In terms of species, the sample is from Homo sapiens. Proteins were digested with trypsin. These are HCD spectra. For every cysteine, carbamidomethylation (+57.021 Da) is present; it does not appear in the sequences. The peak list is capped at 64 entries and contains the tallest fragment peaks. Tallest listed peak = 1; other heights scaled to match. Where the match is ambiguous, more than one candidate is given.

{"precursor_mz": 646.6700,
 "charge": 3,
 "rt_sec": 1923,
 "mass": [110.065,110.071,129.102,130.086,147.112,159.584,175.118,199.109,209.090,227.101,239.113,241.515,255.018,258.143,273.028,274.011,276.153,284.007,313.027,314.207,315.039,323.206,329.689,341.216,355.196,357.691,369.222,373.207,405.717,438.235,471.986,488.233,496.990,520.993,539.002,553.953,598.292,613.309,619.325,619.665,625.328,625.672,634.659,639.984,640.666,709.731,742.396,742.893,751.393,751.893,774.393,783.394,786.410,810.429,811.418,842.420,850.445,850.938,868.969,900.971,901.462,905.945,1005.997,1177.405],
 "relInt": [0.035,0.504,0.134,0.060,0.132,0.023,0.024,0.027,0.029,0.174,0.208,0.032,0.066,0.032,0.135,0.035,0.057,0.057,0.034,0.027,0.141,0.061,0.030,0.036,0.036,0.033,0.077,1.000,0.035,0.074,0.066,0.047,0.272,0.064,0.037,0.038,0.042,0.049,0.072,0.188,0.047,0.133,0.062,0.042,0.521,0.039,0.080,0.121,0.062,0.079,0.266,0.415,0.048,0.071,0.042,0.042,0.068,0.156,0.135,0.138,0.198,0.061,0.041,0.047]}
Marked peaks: y1 +K = 147.112, y2 +E = 276.153, y3 +P = 373.207, y4 +D = 488.233, y7 +PPK = 810.429, y7²⁺ = 405.717, y13²⁺ = 786.410, y14²⁺ +Q = 850.445, y15²⁺ +T = 900.971, b2 +HT = 239.113, b10²⁺ = 613.309, b13²⁺ +PKD = 783.394, y1-H2O = 129.102, y1-NH3 = 130.086, y2-H2O = 258.143, y3-H2O = 355.196, y15-CH4SO²⁺ = 868.969, b5-NH3 = 619.325, b13-H2O²⁺ = 774.393, precursor-CH4SO³⁺ = 625.328, precursor-H2O³⁺ = 640.666, int(PT) = 199.109, int(PE-H2O) = 209.090, int(PE) = 227.101, int(PPK) = 323.206, int(PPKD) = 438.235, imm H = 110.071
Top candidate: HTQIRPTM(ox)FPPKDPEK (very high)
Chemical formula: C86H136N24O25S; Theoretical neutral mass: 1936.9829 Da; Precursor error: +2.7 ppm; Explained intensity: 62%; Backbone bonds with an ion: 9 of 15; Source protein: RNA cytosine C(5)-methyltransferase NSUN2 (NSUN2, Q08J23); Residues: 385-400; Taxon: Homo sapiens; Stretches of unproven order: I4-F9, P11-K12